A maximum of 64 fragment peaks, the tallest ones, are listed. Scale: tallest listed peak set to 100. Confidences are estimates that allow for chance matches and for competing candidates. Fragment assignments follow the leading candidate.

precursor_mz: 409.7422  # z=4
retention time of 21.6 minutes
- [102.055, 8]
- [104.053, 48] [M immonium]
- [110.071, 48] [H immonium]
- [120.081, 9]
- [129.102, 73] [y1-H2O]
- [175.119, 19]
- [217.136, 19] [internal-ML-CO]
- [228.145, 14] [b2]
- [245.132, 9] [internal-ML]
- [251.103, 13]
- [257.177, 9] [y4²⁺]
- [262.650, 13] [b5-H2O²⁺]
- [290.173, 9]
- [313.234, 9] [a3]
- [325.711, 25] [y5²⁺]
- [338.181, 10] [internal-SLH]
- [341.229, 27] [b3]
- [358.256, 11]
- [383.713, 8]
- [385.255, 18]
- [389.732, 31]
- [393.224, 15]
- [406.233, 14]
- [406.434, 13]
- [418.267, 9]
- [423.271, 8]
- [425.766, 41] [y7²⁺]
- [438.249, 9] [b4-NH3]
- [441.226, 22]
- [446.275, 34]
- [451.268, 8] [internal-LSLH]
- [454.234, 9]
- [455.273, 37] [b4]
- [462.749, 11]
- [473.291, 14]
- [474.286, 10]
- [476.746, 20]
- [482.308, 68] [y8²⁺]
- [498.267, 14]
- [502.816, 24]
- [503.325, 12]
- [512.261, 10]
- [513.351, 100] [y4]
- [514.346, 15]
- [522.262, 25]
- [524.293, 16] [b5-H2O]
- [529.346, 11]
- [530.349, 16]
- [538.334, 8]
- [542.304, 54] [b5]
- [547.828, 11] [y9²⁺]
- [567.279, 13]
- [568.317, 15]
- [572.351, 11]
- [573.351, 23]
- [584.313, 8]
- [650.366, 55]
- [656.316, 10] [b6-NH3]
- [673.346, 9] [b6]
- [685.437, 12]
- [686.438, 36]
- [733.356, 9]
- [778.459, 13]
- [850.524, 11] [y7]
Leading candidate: RALNSMLSLHPLRK
ID confidence: 99%
PTMs: none
Chemical formula: C71H126N24O18S
Theoretical neutral mass: 1634.9403 Da
Precursor error: -0.3 ppm
Bond coverage: 8 of 13
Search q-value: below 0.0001
Source protein: L-aspartate oxidase (Amuc_1079, B2UR20)
Location: 398-411
Organism: Akkermansia muciniphila
Neutral mass: 1634.940 Da

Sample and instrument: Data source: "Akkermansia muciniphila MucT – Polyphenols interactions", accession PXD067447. The material is from Akkermansia muciniphila ATCC BAA-835. Sample conditions: strain: MucT (ATCC BAA-835); material: cells; medium: basal medium; treatment: vehicle control; time: 21 h. The proteins had been digested by trypsin. Acquisition details: instrument Orbitrap Exploris 480, fragmentation HCD.